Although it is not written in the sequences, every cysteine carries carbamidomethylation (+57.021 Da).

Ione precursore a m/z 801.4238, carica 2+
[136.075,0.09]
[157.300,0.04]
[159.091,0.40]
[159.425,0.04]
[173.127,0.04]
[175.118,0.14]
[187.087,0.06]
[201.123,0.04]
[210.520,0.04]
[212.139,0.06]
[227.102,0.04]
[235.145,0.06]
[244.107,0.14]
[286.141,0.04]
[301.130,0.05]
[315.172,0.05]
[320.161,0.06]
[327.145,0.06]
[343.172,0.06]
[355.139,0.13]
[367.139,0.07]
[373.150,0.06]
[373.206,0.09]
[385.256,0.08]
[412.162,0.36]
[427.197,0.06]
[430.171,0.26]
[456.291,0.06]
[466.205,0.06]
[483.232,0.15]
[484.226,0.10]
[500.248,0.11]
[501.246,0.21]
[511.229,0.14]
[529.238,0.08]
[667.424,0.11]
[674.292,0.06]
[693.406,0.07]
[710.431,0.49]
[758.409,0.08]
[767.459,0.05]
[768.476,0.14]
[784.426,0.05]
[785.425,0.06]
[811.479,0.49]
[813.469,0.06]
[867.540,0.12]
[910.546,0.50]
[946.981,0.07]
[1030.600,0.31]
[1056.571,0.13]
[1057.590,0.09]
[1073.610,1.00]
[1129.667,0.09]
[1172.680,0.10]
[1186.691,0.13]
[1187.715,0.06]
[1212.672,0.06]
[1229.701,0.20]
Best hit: EGWGVYVTPR[+0.9840]APIR (90%)
Modifications: citrullination on R10
Precursor error: -2.0 ppm
Matched intensity: 68%
Cleavages seen: 9 of 13
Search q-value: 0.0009
Protein: Torsin-1A-interacting protein 1 (TOR1AIP1, Q5JTV8)
Protein positions: 13-26
Taxon: Homo sapiens
Order not fixed by the main ion series: E1-W3, P9-R10, P12-I13
Fragment annotation: y1+ 175.118 | y3+ 385.256 | y4+ 456.291 | y6+ 710.431 | y7+ 811.479 | y8+ 910.546 | y9+ 1073.610 | y10+ 1172.680 | y11+ 1229.701 | b3+ 373.150 | b4+ 430.171 | b5+ 529.238 | y6-NH3+ 693.406 | y9-NH3+ 1056.571 | y11-NH3+ 1212.672 | b3-H2O+ 355.139 | b4-H2O+ 412.162 | b5-H2O+ 511.229 | b6-H2O+ 674.292 | a5+ 501.246 | internal VT-CO 173.127 | internal VT 201.123 | internal GW 244.107 | internal GWG 301.130 | internal GVY 320.161 | imm Y 136.075 | imm W 159.091

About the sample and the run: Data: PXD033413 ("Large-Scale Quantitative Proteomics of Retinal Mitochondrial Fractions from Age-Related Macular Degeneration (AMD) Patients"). Source species: Homo sapiens. Experimental condition: material: retinal pigment epithelium, organelle-enriched fraction; clinical group: early AMD (Minnesota Grading System stage 2). Enzyme used for proteolysis: trypsin. The instrument in this experiment was Orbitrap Fusion Lumos.